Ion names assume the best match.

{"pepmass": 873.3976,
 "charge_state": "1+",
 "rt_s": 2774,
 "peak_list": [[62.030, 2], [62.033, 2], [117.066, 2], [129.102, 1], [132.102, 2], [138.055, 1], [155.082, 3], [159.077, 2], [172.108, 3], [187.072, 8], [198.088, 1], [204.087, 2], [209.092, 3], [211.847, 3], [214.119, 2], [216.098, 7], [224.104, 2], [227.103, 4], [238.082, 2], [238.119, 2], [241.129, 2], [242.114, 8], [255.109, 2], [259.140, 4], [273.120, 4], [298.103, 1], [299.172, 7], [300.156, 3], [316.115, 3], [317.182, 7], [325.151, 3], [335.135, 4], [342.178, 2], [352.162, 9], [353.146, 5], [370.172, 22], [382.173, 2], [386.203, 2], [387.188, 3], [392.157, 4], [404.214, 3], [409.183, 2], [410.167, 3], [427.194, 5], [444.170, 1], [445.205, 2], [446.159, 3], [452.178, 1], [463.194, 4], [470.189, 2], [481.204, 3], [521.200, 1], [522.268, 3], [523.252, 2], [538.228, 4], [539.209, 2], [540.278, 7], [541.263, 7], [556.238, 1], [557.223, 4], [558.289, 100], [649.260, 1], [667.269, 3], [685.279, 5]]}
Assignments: y1 = 132.102, y3 = 317.182, y4 = 404.214, y6 = 558.289, b2 = 187.072, b3 = 316.115, b5 = 470.189, b6 = 557.223, b7 = 685.279, y3-H2O = 299.172, y4-H2O = 386.203, y4-NH3 = 387.188, y6-H2O = 540.278, y6-NH3 = 541.263, b5-H2O = 452.178, b6-H2O = 539.209, b7-H2O = 667.269, a2 = 159.077, PG internal = 155.082, SQ-H2O internal = 198.088, EP-H2O internal = 209.092, SQ internal = 216.098, PGS-H2O internal = 224.104, EP internal = 227.103, PGS internal = 242.114, GSQ-H2O internal = 255.109, GSQ internal = 273.120, PGSQ internal = 370.172, PGSQG internal = 427.194
Putative peptide: GEEPGSQGL (0.99)
Molecular formula: C35H56N10O16; Theoretical neutral mass: 872.3876 Da; Explained intensity: 71%; Cleavages seen: 6 of 8; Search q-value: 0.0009; Protein: Protein phosphatase 1G (PPM1G, O15355); Stretches of unproven order: G1-E2, P4-G5

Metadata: The sample was prepared from Homo sapiens. Sample conditions: strain: HAP1; material: cultured cells; extract: HLA class I immunopeptides (W6/32 immunoprecipitation). Enzyme: none (no digestion step). MS/MS on Q Exactive HF, fragmentation by HCD.